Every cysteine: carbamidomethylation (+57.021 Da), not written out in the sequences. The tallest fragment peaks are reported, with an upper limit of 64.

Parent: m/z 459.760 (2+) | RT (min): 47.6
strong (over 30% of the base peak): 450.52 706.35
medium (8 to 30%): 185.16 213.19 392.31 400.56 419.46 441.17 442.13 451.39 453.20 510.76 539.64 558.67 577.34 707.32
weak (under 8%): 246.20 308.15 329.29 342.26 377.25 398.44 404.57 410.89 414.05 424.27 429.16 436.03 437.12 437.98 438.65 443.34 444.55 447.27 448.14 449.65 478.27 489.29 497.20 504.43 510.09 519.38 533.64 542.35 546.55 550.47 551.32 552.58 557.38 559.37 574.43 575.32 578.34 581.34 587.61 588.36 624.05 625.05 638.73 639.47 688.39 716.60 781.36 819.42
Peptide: VLESLTEK
Assignment confidence: probable, 95%
Explained intensity: 45%
What each peak is:
| m/z | ion |
|---|---|
| 706.35 | y6 |
| 450.52 | parent-H2O(2+) |
| 213.19 | b2 |
| 185.16 | a2 |
| 577.34 | y5 |
| 707.32 | y6 13C |
| 819.42 | y7 |
| 342.26 | b3 |
| 559.37 | y5-H2O |
| 578.34 | y5 13C |
| 688.39 | y6-H2O |
| 377.25 | y3 |
| 542.35 | b5 |
| 429.16 | b4 |

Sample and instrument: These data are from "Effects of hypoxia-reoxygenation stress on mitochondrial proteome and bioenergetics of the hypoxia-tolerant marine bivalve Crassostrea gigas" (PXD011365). The sample was prepared from Magallana gigas. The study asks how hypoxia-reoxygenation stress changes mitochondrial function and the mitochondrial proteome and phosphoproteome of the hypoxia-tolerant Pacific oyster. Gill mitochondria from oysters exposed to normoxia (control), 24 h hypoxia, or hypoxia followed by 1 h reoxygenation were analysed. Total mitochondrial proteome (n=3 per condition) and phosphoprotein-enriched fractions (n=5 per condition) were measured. The sample: material: gill mitochondria; extract: phosphoprotein-enriched mitochondrial proteins. Cleaved with trypsin. How were the ions fragmented? By CID. The fragment scans are low resolution (about ±0.5 m/z).